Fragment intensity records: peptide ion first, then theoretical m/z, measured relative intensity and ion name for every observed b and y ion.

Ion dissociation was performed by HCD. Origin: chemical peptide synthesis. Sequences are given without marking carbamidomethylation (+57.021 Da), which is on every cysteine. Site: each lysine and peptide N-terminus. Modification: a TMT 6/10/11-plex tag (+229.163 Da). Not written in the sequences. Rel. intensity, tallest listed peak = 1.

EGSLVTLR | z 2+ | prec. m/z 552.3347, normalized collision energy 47
175.119, 1.00 y1
288.203, 0.12 y2
359.213, 0.15 b1
373.232, 0.01 y7²⁺
389.251, 0.08 y3
416.234, 0.12 b2
488.319, 0.04 y4
503.266, 0.75 b3
601.403, 0.03 y5
616.350, 0.72 b4
688.435, 0.04 y6
715.419, 0.26 b5
745.457, 0.14 y7
816.466, 0.06 b6

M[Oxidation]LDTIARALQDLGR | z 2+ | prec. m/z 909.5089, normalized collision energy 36
175.119, 0.19 y1
232.140, 0.05 y2
345.224, 1.00 y3
377.206, 0.02 b1
460.251, 0.04 y4
556.830, 0.10 y10²⁺
588.310, 0.02 y5
605.317, 0.05 b3
607.354, 0.51 y11²⁺
664.868, 0.03 y12²⁺
701.394, 0.04 y6
706.364, 0.01 b4
721.410, 0.07 y13²⁺
737.400, 0.03 b11²⁺
772.431, 0.08 y7
793.942, 0.01 b12²⁺
819.448, 0.01 b5
822.453, 0.01 b13²⁺
999.569, 0.02 y9
1112.653, 0.01 y10
1213.701, 0.11 y11
1441.812, 0.03 y13
1473.793, 0.07 b11

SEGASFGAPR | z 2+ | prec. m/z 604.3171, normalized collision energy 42
175.119, 0.71 y1
272.172, 0.62 y2
317.202, 0.40 b1
343.209, 0.12 y3
381.698, 0.06 y8²⁺
400.230, 0.25 y4
446.245, 0.38 b2
503.266, 0.29 b3
547.299, 0.19 y5
574.303, 0.56 b4
634.331, 0.19 y6
661.335, 0.94 b5
705.368, 0.06 y7
762.389, 0.60 y8
808.404, 0.25 b6
865.425, 1.00 b7
891.432, 0.21 y9
936.462, 0.38 b8

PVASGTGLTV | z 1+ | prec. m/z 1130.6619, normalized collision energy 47
219.134, 0.04 y2
327.223, 0.22 b1
426.291, 1.00 b2
497.328, 0.42 b3
584.361, 0.18 b4
641.382, 0.11 b5
742.430, 0.07 b6
799.451, 0.04 b7